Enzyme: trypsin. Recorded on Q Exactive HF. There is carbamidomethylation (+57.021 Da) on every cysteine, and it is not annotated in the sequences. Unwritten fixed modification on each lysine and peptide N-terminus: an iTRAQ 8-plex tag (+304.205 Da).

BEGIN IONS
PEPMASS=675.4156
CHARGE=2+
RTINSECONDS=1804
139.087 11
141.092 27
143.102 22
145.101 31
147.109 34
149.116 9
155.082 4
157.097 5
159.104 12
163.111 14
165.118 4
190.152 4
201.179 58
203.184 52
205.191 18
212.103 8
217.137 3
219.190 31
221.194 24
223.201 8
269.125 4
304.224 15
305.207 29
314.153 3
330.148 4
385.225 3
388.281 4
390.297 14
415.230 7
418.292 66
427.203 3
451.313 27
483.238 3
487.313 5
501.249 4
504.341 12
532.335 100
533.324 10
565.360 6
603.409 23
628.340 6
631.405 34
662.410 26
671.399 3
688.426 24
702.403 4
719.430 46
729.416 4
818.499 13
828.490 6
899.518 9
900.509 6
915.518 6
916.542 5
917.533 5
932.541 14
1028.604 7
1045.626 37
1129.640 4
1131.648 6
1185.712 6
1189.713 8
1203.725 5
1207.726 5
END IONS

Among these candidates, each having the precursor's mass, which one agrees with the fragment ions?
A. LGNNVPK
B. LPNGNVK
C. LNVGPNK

LNVGPNK (C). Match counts for b and y ions: 4 for A, 4 for B and 11 for C.

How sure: 0.99
Assignments: {"internal-GP": 155.082, "internal-VG": 157.097, "internal-PN": 212.103, "internal-GPN": 269.125, "a1": 390.297, "b1": 418.292, "y1": 451.313, "a2": 504.341, "b2": 532.335, "y2": 565.360, "a3": 603.409, "b3": 631.405, "y3": 662.410, "b4-NH3": 671.399, "b4": 688.426, "y4-NH3": 702.403, "y4": 719.430, "y5": 818.499, "b6": 899.518, "y6-NH3": 915.518, "y6": 932.541}